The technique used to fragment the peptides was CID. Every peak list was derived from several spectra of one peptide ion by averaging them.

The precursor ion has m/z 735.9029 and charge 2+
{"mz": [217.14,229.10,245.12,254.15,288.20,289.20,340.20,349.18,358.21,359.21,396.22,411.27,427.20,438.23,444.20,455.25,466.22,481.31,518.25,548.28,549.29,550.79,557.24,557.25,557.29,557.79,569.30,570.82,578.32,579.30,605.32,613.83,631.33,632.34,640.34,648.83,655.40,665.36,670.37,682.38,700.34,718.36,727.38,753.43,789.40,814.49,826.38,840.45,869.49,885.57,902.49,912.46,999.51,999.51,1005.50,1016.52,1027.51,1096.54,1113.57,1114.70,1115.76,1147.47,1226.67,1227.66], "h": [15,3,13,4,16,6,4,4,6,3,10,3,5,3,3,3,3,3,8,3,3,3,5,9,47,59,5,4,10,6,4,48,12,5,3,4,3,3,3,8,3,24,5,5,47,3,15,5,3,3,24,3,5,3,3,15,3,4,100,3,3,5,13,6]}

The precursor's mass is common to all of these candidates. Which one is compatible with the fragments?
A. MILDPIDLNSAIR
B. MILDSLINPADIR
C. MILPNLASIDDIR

Candidate C. Totals of matched b and y ions: 8 for A, 8 for B and 17 for C.

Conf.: high
Assigned peaks: 217.14 -> a2, 245.12 -> b2, 288.20 -> y2, 289.20 -> y2 isotope, 340.20 -> b3-H2O, 358.21 -> b3, 396.22 -> internal-PNLA, 518.25 -> y4, 548.28 -> y10-H2O^2+, 557.29 -> y10^2+, 557.79 -> y10^2+ isotope, 569.30 -> b5, 605.32 -> y11-NH3^2+, 613.83 -> y11^2+, 631.33 -> y5, 632.34 -> y5 isotope, 665.36 -> b6-NH3, 670.37 -> y12^2+, 682.38 -> b6, 718.36 -> y6, 727.38 -> parent-NH3^2+, 753.43 -> b7, 789.40 -> y7, 840.45 -> b8, 902.49 -> y8, 999.51 -> y9-NH3, 1016.52 -> y9, 1096.54 -> y10-NH3, 1113.57 -> y10